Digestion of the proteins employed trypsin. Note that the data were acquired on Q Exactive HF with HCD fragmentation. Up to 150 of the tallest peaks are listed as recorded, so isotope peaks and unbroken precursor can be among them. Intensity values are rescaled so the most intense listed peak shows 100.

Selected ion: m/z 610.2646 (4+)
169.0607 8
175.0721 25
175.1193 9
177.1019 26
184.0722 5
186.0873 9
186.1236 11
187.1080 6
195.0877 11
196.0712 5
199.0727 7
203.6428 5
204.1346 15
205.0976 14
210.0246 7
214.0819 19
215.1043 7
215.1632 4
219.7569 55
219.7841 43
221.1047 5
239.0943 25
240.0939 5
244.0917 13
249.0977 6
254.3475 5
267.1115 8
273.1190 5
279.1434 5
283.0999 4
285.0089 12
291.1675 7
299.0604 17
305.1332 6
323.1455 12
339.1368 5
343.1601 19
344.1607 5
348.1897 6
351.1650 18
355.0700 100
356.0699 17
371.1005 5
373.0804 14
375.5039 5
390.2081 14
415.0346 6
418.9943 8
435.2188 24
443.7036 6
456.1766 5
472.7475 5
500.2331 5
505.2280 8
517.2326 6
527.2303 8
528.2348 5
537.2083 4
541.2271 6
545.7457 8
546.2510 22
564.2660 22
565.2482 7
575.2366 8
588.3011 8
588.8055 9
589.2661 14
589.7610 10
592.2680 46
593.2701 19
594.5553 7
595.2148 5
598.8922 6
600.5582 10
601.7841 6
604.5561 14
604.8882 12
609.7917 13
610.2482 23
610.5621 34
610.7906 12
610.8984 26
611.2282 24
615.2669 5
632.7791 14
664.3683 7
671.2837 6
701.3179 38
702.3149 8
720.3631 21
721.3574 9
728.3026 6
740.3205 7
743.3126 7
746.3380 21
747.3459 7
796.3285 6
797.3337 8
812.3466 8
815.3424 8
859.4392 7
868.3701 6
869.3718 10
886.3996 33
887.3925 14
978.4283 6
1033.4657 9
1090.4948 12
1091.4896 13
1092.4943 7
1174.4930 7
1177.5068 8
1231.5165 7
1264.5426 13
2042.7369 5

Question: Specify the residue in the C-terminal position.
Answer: Lysine, written K.

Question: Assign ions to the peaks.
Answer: y(2) +GK (204.1346) | y(3) +S (291.1675) | y(4) +G (348.1897) | y(5) +S (435.2188) | y(6) +E (564.2660) | y(7) +H (701.3179) | y(7)(2+) (351.1650) | y(9) +GQ (886.3996) | y(9)(2+) (443.7036) | y(10) +F (1033.4657) | y(10)(2+) (517.2326) | y(11) +G (1090.4948) | y(11)(2+) (545.7457) | y(12) +S (1177.5068) | y(12)(2+) (589.2661) | y(13) +S (1264.5426) | y(13)(2+) (632.7791) | y(17)(2+) (797.3337) | b(2) +SS (175.0721) | b(13) (1174.4930) | b(19)(2+) (869.3718) | y(2)-H2O (186.1236) | y(2)-NH3 (187.1080) | y(6)-H2O (546.2510) | y(8)-NH3 (812.3466) | b(3)-H2O (214.0819) | b(8)-H2O (740.3205) | b(18)-H2O(2+) (796.3285) | int(SGQ) (273.1190) | int(GQH) (323.1455) | y(7)+i (702.3149) | y(11)+i (1091.4896) | y(11)+2i (1092.4943)

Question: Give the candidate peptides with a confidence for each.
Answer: SSGFGQHGSGSGQSSGFGQHESGSGK
How sure: almost certain

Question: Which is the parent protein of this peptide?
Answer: Filaggrin-2 (FLG2, Q5D862, Homo sapiens), residues 958 to 983.

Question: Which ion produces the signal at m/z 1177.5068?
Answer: The peak at m/z 1177.5068 is assigned to y(12), which represents the last 12 residues (SGFGQHESGSGK), charge 1+.

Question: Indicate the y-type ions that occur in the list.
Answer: y2, y3, y4, y5, y6, y7, y9, y10, y11, y12, y13 and y17.